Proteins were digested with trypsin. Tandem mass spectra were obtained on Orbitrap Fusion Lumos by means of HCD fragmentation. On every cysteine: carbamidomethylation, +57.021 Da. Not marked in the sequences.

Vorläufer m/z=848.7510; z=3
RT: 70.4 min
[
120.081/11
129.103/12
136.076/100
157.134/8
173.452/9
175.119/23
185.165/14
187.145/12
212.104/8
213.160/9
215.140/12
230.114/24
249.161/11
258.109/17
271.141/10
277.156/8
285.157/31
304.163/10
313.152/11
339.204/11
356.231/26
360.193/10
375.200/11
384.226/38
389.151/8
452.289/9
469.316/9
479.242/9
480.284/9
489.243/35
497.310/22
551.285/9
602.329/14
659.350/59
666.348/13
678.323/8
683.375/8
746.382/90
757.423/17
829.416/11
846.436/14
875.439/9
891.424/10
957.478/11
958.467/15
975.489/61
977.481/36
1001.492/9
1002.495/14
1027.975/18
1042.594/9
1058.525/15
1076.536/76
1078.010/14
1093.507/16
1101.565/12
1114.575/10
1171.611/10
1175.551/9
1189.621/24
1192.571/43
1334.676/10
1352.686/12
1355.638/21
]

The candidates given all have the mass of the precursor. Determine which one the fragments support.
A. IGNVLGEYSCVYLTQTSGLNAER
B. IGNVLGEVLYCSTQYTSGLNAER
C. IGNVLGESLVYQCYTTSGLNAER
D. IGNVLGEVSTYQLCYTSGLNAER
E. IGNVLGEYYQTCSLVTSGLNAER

A, i.e. IGNVLGEYSCVYLTQTSGLNAER. Matched b and y ions: 19 for A, 11 for B, 11 for C, 11 for D and 12 for E.

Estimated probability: 99%
Assigned peaks: 136.076 (Imm-Y); 175.119 (y1); 185.165 (internal VL-CO); 187.145 (internal LT-CO); 212.104 (internal TQ-H2O); 213.160 (internal VL); 215.140 (internal LT); 230.114 (internal TQ); 249.161 (internal YL-CO); 271.141 (internal GNV); 277.156 (internal YL); 285.157 (b3); 304.163 (y2); 356.231 (a4); 375.200 (y3); 384.226 (b4); 469.316 (a5); 479.242 (y9-H2O²⁺); 480.284 (b5-NH3); 489.243 (y4); 497.310 (b5); 602.329 (y5); 659.350 (y6); 666.348 (b7-NH3); 683.375 (b7); 746.382 (y7); 829.416 (b8-NH3); 846.436 (b8); 957.478 (y9-H2O); 958.467 (y9-NH3); 975.489 (y9); 1058.525 (y10-H2O); 1076.536 (y10); 1093.507 (b10); 1171.611 (y11-H2O); 1175.551 (b11-NH3); 1189.621 (y11); 1192.571 (b11); 1334.676 (y12-H2O); 1352.686 (y12); 1355.638 (b12)